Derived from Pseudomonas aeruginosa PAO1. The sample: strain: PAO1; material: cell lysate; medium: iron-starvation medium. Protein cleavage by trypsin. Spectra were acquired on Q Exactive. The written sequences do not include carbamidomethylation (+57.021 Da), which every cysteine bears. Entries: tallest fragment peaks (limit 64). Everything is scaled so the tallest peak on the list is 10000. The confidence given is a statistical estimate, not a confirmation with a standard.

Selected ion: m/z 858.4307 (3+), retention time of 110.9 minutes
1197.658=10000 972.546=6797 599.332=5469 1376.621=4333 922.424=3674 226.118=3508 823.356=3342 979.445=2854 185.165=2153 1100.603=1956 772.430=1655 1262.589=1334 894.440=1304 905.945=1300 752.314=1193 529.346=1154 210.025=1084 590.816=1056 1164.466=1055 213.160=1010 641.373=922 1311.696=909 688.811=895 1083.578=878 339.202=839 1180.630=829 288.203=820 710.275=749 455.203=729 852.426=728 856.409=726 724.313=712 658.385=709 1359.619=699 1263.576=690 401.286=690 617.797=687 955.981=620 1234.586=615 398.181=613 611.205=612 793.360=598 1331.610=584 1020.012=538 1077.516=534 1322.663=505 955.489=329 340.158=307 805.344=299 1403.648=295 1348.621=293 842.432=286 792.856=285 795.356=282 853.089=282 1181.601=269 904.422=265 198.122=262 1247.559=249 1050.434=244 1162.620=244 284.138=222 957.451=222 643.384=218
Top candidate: VLDDDGHAVGPWNPQLSNEQLLR
Posterior probability: 99%
Modifications: none | Formula: C112H173N33O37 | Theoretical neutral mass: 2572.2670 Da | Explained intensity: 77% | Bond coverage: 14 of 22 | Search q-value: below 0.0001 | Protein: 2-oxoisovalerate dehydrogenase subunit alpha (bkdA1, Q9I1M2) | Residues: 57-79 | Species: Pseudomonas aeruginosa
Annotation: 185.165 a2, 198.122 int. PQ-CO, 213.160 b2, 226.118 int. PQ, 284.138 int. PW, 288.203 y2, 339.202 int. PQL, 398.181 int. PWN, 401.286 y3, 455.203 int. GPWN, 529.346 y4, 590.816 y10-NH3 2+, 599.332 y10 2+, 658.385 y5, 688.811 b13 2+, 752.314 b7, 772.430 y6, 792.856 b15-NH3 2+, 795.356 a8, 805.344 b8-H2O, 823.356 b8, 842.432 y7-NH3, 852.426 precursor-H2O 3+, 904.422 b9-H2O, 922.424 b9, 972.546 y8, 979.445 b10, 1083.578 y9-NH3, 1100.603 y9, 1180.630 y10-NH3, 1197.658 y10, 1311.696 y11, 1348.621 a13, 1376.621 b13